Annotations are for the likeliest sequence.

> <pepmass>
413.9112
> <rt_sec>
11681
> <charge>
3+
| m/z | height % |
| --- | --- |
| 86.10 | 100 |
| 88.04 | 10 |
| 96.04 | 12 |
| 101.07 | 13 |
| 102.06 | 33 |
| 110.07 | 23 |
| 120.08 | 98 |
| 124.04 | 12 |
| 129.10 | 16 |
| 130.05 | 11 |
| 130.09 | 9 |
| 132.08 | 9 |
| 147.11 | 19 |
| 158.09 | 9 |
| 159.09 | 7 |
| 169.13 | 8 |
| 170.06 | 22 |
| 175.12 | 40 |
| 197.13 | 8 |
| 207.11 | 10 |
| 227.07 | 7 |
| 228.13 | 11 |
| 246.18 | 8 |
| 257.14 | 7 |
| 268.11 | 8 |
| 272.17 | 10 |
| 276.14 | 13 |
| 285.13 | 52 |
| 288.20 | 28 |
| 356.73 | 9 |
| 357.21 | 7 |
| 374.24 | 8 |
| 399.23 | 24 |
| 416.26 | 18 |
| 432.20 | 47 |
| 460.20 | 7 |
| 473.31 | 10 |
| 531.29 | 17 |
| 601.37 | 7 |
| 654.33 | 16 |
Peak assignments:
- 86.10: immonium L/I
- 88.04: immonium D
- 101.07: immonium Q
- 129.10: y1-H2O
- 130.09: y1-NH3
- 147.11: y1
- 159.09: immonium W
- 246.18: y2
- 357.21: y3-NH3
- 374.24: y3
- 473.31: y4
- 654.33: b5
Rank 1: WRPVDLVQVK (very strong, 99%)
PTMs: none | Elemental formula: C58H94N16O14 | Explained intensity: 29% | Bonds covered: 5 of 9 | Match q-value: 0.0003 | Protein match: Neural cell adhesion molecule L1 (L1CAM, A0A8I3WI70) | Location: 1100-1109 | Protein's organism: Callithrix jacchus | Neutral mass: 1238.712 Da | Residues the ladder does not order: W1-D5

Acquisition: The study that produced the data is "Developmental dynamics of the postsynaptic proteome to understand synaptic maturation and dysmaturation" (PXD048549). The study's record names Callithrix jacchus and Mus musculus. The sample: health: normal; time: adult; extract: postsynaptic density fraction. Protein cleavage by trypsin. Fragmentation was carried out by HCD, with Q Exactive HF-X as the instrument.